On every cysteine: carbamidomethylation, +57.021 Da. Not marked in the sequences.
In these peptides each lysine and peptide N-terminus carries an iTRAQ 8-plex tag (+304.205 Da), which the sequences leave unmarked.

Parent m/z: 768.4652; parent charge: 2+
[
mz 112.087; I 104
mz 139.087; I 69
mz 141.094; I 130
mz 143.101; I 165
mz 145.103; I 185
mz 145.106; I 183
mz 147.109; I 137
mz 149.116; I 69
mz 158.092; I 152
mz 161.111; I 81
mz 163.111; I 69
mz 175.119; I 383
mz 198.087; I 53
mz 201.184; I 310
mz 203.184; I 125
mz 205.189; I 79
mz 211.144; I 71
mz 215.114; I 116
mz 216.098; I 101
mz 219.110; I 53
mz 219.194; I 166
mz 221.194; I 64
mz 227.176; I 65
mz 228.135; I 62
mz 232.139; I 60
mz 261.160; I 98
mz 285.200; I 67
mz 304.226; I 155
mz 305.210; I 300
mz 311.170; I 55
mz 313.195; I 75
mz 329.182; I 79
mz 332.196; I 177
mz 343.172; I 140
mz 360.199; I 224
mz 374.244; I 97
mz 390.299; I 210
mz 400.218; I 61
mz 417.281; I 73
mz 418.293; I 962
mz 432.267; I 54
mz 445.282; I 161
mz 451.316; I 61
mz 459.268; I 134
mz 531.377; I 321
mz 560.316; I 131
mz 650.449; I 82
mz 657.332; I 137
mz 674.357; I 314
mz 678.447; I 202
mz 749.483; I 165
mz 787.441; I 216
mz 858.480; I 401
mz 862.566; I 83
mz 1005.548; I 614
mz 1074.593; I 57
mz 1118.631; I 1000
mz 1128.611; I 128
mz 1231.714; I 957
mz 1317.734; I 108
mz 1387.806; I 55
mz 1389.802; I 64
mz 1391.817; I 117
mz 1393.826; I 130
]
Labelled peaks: [(175.12, "y(1) +R"), (232.14, "y(2) +G"), (360.20, "y(4) +GA"), (459.27, "y(5) +V"), (560.32, "y(6) +T"), (674.36, "y(7) +N"), (787.44, "y(8) +I"), (858.48, "y(9) +A"), (1005.55, "y(10) +F"), (1118.63, "y(11) +L"), (418.29, "b(1) +I"), (531.38, "b(2) +L"), (678.45, "b(3) +F"), (749.48, "b(4) +A"), (862.57, "b(5) +I"), (158.09, "y(1)-NH3"), (215.11, "y(2)-NH3"), (343.17, "y(4)-NH3"), (657.33, "y(7)-NH3"), (390.30, "a(1)"), (650.45, "a(3)"), (198.09, "int NT-H2O"), (216.10, "int NT"), (228.14, "int IN"), (261.16, "int LF"), (311.17, "int INT-H2O"), (329.18, "int INT"), (332.20, "int LFA"), (400.22, "int AINT"), (445.28, "int LFAI"), (112.09, "Imm-R-NH3"), (305.21, "intact tag")]
Proposed peptides: {"ILFAINTVGAGR": "99%"}
Modifications: only the fixed ones
Monoisotopic mass: 1534.9138 Da
Precursor error: +1.3 ppm
Matched intensity: 63%
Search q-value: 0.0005
From protein: Uncharacterized protein (PTTT1_LOCUS9146, A0A8J9T0D8)
Species: Phaeodactylum tricornutum
Order not fixed by the main ion series: G9-A10

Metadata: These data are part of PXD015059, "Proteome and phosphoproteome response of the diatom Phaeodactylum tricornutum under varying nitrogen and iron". The biological material was derived from Phaeodactylum tricornutum. Sample details: material: cells. Cleavage enzyme: trypsin. Spectra from LTQ Orbitrap Velos.